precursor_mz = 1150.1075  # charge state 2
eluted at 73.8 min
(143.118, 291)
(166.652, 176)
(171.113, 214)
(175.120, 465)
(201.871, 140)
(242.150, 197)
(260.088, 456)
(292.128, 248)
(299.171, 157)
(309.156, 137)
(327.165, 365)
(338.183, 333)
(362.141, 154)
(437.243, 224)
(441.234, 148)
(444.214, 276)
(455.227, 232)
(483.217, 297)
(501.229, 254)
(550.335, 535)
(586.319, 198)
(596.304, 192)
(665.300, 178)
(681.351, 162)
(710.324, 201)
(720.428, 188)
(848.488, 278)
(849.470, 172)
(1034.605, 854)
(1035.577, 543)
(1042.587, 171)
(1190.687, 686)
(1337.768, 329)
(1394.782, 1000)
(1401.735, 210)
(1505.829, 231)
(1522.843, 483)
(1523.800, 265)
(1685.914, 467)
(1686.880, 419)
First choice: SDGIAGLYQGFGVSVQGIIVYR
How sure: almost certain
Chemical formula: C105H163N27O31 | Mass error: -0.2 ppm | Matched intensity: 69% | Bond coverage: 15 of 21 | Observed mass: 2298.200 Da
Identified fragments:
mz,ion
1394.78,y13+
1034.61,y9+
1190.69,y11+
550.34,y4+
1522.84,y14+
1685.91,y15+
175.12,y1+
260.09,b3+
338.18,y2+
1337.77,y12+
483.22,b6-H2O+
143.12,internal-GI-CO
848.49,y7+
444.21,b5+
501.23,b6+
292.13,internal-YQ
1505.83,y14-NH3+
437.24,y3+
171.11,internal-GI
242.15,internal-GIA
596.30,b7-H2O+
720.43,y6+
299.17,internal-QGI

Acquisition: Species: Homo sapiens. Sample conditions: material: spermatozoa; clinical group: healthy normozoospermic fertile. The proteins underwent trypsin digestion. Spectra from Q Exactive HF.